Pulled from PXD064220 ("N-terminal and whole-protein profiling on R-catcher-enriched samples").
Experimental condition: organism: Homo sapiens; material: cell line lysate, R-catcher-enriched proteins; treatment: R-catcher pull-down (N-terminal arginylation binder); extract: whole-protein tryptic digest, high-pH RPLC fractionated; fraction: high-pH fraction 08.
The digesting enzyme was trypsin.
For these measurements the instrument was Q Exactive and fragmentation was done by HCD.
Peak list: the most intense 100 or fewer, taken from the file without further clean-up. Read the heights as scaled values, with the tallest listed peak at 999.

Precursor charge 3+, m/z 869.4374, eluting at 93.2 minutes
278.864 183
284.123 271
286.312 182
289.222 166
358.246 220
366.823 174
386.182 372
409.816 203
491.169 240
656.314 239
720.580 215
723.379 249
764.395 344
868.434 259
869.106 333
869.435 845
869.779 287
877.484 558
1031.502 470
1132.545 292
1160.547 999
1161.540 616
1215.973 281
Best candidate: YSNRLYAYEPADTALLLDNM(ox)KK via the M+1 peak
How sure: 60%
Fragment assignments:
ion	m/z
int PAD	284.123
y3-CH4SO	358.246
b11-NH3++	656.314
y13++	723.379
y6	764.395
parent+++	869.106
parent+++ M+1	869.435
y7	877.484
b8	1031.502
a9	1132.545
b9	1160.547
b9 M+1	1161.540